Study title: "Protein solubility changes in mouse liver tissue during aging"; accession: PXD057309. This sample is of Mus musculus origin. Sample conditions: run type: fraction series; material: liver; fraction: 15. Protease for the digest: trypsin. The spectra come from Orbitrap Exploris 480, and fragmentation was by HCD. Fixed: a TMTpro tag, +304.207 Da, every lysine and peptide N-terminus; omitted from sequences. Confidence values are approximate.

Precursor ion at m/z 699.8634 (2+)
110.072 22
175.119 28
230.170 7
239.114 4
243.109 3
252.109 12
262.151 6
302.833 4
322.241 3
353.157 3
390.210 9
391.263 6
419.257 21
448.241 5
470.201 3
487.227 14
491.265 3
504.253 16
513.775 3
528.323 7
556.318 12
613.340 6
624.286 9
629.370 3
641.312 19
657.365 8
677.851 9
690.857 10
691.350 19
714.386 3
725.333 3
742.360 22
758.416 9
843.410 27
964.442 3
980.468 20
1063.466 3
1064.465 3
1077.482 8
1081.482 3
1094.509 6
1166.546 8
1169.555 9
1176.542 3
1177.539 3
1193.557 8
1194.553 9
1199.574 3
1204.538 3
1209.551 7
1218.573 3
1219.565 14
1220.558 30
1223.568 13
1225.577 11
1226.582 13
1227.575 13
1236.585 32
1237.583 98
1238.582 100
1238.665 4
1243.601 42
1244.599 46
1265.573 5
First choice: NHTTHNQSR (confident)
Mods: only the fixed ones; Molecular formula: C50[13C]7H92N20[15N]2O19; Theoretical neutral mass: 1397.7085 Da; Precursor mass error: +2.7 ppm; Explained intensity: 35%; Backbone bonds with an ion: 8 of 8; Order not fixed by the main ion series: none
Ions assigned:
110.072 22 imm(H)
175.119 28 y1
230.170 7 ?
239.114 4 ?
243.109 3 ?
252.109 12 ?
262.151 6 y2
302.833 4 ?
322.241 3 ?
353.157 3 int. THN
390.210 9 y3
391.263 6 a1
419.257 21 b1
448.241 5 b5^2
470.201 3 ?
487.227 14 y4-NH3
491.265 3 ?
504.253 16 y4
513.775 3 ?
528.323 7 a2
556.318 12 b2
613.340 6 ?
624.286 9 y5-NH3
629.370 3 a3
641.312 19 y5
657.365 8 b3
677.851 9 ?
690.857 10 prec-H2O^2
691.350 19 prec-NH3^2
714.386 3 ?
725.333 3 y6-NH3
742.360 22 y6
758.416 9 b4
843.410 27 y7
964.442 3 ?
980.468 20 y8
1063.466 3 ?
1064.465 3 ?
1077.482 8 ?
1081.482 3 ?
1094.509 6 ?
1166.546 8 ?
1169.555 9 ?
1176.542 3 ?
1177.539 3 ?
1193.557 8 ?
1194.553 9 ?
1199.574 3 ?
1204.538 3 ?
1209.551 7 ?
1218.573 3 ?
1219.565 14 ?
1220.558 30 ?
1223.568 13 ?
1225.577 11 ?
1226.582 13 ?
1227.575 13 ?
1236.585 32 ?
1237.583 98 ?
1238.582 100 ?
1238.665 4 ?
1243.601 42 ?
1244.599 46 ?
1265.573 5 ?